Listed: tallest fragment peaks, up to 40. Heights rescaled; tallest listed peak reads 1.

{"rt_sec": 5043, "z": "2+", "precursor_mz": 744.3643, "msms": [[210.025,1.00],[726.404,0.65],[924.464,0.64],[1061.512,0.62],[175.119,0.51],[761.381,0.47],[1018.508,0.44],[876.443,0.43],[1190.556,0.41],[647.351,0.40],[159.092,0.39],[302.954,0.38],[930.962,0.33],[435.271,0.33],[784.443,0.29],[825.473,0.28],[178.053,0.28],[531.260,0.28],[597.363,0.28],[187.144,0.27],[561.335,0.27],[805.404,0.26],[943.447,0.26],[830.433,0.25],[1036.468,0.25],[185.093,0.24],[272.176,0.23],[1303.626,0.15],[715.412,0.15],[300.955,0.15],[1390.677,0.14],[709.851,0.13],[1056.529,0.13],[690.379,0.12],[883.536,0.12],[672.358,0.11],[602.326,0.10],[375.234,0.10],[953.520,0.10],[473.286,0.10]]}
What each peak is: y1 175.119, b2 185.093, y4 473.286, y5 602.326, y6 715.412, y7 830.433, y9 1018.508, y11 1190.556, y12 1303.626, y13 1390.677
Hits:
- PSLGDGMDLEGLQR	99%
Modified residues: none
Formula: C61H102N18O23S
Calculated monoisotopic mass: 1486.7086 Da
Precursor error: +3.7 ppm
Cleavages seen: 9 of 13
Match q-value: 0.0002
Protein match: Beta-2-glycoprotein 1 (LOC106564885, A0A1S3L7B6)
Residues: 28-41
Precursor neutral mass: 1486.714 Da
Order taken from the database: G4-D5, G6-M7, G11-Q13

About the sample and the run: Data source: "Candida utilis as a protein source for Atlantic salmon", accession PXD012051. Material from Salmo salar was analysed. The sample: material: blood plasma. Enzymatic digestion was performed using trypsin. Recorded on Q Exactive.